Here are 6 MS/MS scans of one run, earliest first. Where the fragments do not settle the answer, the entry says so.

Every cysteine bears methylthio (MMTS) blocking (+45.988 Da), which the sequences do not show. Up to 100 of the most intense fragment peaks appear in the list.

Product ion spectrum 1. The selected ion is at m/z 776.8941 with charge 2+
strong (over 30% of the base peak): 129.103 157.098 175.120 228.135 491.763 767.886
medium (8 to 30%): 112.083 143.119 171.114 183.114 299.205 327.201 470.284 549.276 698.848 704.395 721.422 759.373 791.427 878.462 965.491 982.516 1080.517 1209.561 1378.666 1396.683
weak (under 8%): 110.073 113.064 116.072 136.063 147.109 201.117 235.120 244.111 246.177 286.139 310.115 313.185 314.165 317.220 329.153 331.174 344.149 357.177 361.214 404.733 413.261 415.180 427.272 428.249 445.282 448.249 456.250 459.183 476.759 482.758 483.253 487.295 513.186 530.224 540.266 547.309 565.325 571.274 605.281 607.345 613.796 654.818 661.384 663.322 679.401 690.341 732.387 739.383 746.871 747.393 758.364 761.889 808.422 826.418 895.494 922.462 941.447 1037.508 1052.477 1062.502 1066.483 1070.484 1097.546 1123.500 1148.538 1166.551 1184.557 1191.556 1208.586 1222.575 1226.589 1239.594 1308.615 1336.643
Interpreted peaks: no assignments
Potential peptides: unassigned

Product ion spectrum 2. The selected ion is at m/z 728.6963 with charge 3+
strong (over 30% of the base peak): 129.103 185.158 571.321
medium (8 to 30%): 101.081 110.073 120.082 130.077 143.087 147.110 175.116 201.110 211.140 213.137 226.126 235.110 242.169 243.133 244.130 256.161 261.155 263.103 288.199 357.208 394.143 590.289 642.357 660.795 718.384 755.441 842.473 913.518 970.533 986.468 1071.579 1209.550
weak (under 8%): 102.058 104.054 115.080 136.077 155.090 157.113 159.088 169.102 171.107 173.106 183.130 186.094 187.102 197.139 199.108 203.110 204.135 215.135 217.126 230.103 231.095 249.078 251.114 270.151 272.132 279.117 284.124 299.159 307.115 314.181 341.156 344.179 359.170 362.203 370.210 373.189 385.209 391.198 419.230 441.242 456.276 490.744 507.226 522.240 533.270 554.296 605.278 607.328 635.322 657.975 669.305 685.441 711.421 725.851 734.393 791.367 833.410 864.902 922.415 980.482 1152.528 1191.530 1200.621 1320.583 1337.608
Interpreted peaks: 129.103 y1-H2O, 1071.579 b10-H2O, 590.289 y7, 120.082 Imm-F, 394.143 internal DFM, 1209.550 y13, 244.130 y3-NH3, 261.155 y3, 718.384 y8, 986.468 y19 2+, 660.795 y14-NH3 2+, 201.110 y5-H2O 2+, 204.135 y2, 922.415 y18 2+, 657.975 y19 3+, 104.054 Imm-M, 725.851 y15 2+, 456.276 b4, 522.240 internal KDFM, 1320.583 y14-NH3, 833.410 y9, 419.230 y5, 605.278 y13 2+, 864.902 y17 2+, 669.305 y14 2+, 391.198 internal KDF, 980.482 y10, 490.744 y10 2+, 791.367 y16 2+, 362.203 y4, 507.226 internal DFMI, 1191.530 y13-H2O, 373.189 internal MIQ, 533.270 y6, 734.393 b6, 1337.608 y14, 1152.528 y12
Potential peptides: {"VIKDFMIQGGDFDKGNGTGGK": "99%"}
Looks chimeric with: AALETGASLAPGELR (2+), giving 385.209 b4, 571.321 y5, 642.357 y6, 755.441 y7, 842.473 y8, 970.533 y10, 1200.621 y12

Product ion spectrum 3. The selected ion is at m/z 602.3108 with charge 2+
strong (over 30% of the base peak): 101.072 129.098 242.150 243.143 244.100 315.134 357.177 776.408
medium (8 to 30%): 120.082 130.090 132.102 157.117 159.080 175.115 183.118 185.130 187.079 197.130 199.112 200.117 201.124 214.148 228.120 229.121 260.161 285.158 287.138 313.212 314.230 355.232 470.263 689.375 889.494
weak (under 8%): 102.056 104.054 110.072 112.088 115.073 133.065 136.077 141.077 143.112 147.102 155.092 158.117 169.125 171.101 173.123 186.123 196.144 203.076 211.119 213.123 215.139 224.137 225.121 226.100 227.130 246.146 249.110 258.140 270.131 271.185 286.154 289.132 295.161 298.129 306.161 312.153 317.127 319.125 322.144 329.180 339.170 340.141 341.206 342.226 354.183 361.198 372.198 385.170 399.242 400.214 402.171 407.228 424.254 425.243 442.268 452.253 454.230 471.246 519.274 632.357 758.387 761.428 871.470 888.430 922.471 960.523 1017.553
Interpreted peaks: 776.408 y7, 315.134 b4, 889.494 y8, 689.375 y6, 287.138 a4, 1017.553 y10, 519.274 y4, 632.357 y5, 104.054 Imm-M, 306.161 y2, 960.523 y9, 758.387 y7-H2O, 289.132 y2-NH3, 871.470 y8-H2O, 112.088 Imm-R-NH3
Potential peptides: {"DAGAISGLNVMR": "99%"}

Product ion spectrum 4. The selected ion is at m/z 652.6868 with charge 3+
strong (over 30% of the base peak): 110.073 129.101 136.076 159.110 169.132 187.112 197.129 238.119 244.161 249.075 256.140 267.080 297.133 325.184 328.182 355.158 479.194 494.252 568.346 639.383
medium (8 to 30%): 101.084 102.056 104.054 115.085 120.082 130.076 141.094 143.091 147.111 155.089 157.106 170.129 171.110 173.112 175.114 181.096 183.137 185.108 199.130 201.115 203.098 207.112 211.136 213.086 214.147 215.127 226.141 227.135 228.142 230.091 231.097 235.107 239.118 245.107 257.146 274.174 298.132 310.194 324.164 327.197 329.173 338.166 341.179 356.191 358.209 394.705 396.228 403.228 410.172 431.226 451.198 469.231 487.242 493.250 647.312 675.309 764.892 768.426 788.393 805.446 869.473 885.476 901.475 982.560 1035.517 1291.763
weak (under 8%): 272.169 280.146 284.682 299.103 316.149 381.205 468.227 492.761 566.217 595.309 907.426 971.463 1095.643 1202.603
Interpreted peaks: 568.346 y5, 639.383 y6, 110.073 Imm-H, 147.111 y1, 869.473 y8, 358.209 y3, 1291.763 y12, 768.426 y7, 102.056 Imm-E, 341.179 y3-NH3, 885.476 y16 2+, 982.560 y9, 1095.643 y10
Potential peptides: {"VSPDEHPVLLTEAPLNPK": "99%"}

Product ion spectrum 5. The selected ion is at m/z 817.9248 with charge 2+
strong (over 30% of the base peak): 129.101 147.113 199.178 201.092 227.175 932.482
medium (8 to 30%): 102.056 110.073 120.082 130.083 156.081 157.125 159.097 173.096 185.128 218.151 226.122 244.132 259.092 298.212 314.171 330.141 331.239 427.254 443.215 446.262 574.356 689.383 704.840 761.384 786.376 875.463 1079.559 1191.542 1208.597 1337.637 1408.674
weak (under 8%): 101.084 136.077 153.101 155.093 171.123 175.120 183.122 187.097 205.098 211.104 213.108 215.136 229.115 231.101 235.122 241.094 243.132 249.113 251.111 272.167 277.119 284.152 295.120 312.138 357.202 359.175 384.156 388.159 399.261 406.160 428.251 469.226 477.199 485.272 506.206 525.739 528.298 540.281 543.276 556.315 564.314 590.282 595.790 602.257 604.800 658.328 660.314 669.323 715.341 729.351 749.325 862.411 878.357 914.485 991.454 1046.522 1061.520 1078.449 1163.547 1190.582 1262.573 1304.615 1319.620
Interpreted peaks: 199.178 a2, 227.175 b2, 129.101 y1-H2O, 932.482 y8, 147.113 y1, 1079.559 y9, 1408.674 y12, 574.356 y5, 298.212 b3, 218.151 y2, 185.128 internal LA, 120.082 Imm-F, 704.840 y12 2+, 689.383 y6, 1208.597 y10, 443.215 internal LAEE, 446.262 y4, 314.171 internal LAE, 875.463 y7, 1337.637 y11, 761.384 y13 2+, 259.092 internal EE, 102.056 Imm-E, 427.254 b4, 1304.615 b11, 506.206 internal FGWD, 669.323 y11 2+, 540.281 y9 2+, 604.800 y10 2+, 399.261 a4, 428.251 y4-H2O, 477.199 internal AEEF, 1190.582 y10-H2O, 660.314 y11-H2O 2+, 277.119 internal EF, 406.160 internal EEF, 595.790 y10-H2O 2+, 205.098 internal FG, 1319.620 y11-H2O
Potential peptides: {"ILAEEFGWDKDLAK": "99%"}

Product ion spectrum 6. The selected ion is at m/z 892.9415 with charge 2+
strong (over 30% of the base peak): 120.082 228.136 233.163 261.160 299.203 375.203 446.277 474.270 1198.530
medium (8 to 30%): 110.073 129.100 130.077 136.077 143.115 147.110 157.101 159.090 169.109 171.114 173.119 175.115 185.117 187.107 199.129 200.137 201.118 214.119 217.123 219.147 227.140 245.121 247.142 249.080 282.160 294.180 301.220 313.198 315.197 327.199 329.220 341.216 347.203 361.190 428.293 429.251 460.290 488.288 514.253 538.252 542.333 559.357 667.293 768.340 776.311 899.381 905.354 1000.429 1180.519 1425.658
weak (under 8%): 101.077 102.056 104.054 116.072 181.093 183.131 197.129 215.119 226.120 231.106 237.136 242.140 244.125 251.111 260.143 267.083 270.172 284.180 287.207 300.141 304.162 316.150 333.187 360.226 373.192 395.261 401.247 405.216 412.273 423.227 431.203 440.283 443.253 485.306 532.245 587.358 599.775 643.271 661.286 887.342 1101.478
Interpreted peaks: 1198.530 y10, 261.160 b2, 233.163 a2, 120.082 Imm-F, 446.277 a5, 474.270 b5, 228.136 internal GGI, 214.119 internal VGG, 361.190 internal FVGG, 768.340 y6, 559.357 a6, 538.252 y4, 147.110 y1, 294.180 y2, 1000.429 y8, 1425.658 y13, 667.293 y5, 1180.519 y10-H2O, 899.381 y7, 599.775 y10 2+, 405.216 y3-H2O, 1101.478 y9, 360.226 b3, 423.227 y3, 587.358 b6, 102.056 Imm-E, 661.286 internal PTTMTE, 532.245 internal PTTMT, 104.054 Imm-M
Potential peptides: {"IFVGGIPTTMTEDEFK": "99%"}

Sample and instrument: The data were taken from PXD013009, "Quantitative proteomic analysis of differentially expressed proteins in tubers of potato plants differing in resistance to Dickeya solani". Derived from Solanum tuberosum. Recorded for this sample: material: tuber tissue. The digestion used trypsin. The instrument in this experiment was Q Exactive.